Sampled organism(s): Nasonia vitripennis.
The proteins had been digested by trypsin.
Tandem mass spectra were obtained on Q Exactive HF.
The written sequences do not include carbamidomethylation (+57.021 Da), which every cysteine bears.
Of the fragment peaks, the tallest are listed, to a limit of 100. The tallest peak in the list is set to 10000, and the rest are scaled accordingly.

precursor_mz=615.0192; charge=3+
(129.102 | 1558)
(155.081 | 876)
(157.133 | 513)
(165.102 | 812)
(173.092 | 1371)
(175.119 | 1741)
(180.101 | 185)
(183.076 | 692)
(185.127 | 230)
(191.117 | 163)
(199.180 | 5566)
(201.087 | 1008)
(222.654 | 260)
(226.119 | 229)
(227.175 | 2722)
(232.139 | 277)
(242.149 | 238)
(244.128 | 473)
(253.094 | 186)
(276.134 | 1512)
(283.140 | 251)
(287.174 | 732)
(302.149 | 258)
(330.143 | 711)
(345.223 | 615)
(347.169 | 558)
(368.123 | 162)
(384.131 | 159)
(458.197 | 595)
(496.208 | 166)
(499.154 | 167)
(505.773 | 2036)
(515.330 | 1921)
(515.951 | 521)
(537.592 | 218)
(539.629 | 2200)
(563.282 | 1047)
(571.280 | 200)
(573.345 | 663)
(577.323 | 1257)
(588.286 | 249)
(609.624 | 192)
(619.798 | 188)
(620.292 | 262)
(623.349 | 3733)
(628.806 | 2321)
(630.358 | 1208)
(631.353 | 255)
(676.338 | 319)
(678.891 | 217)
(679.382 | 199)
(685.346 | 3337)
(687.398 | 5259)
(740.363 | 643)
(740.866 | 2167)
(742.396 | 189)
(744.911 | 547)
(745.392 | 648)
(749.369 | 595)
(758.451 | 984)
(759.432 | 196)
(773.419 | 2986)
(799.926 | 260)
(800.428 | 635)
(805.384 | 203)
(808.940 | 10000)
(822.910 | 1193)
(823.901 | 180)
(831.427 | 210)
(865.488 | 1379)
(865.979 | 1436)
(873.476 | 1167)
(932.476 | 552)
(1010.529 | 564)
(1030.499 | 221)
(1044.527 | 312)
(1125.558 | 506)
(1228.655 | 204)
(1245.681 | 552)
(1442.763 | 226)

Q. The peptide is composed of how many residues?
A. 16 amino acid residues.

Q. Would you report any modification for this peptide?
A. No, there is none to report.

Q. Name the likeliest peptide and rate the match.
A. ILAGDKPYILADELRR (prob. 99%)

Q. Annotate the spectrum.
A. y14(2+) (808.94), a2 (199.18), y11(2+) (687.40), y10(2+) (623.35), y13(2+) (773.42), b2 (227.18), y14(3+) (539.63), y1 (175.12), y15(2+) (865.49), y15(3+) (577.32), y4(2+) (287.17), y4 (573.35), y14-17(2+) (800.43), y10 (1245.68), y12(2+) (744.91), y13(3+) (515.95), internal LA-28 (157.13), internal DK (244.13), y14-18(2+) (799.93), y3(2+) (222.65), internal LAG (242.15), internal LA (185.13), y10-17 (1228.66)
Likely interfering peptide: EAFQLMDHDKDGILGR [z=3] - b2 (201.09), y2 (232.14), y3 (345.22), y5 (515.33), y6 (630.36), y7 (758.45), y8 (873.48), y9 (1010.53), y10 (1125.56)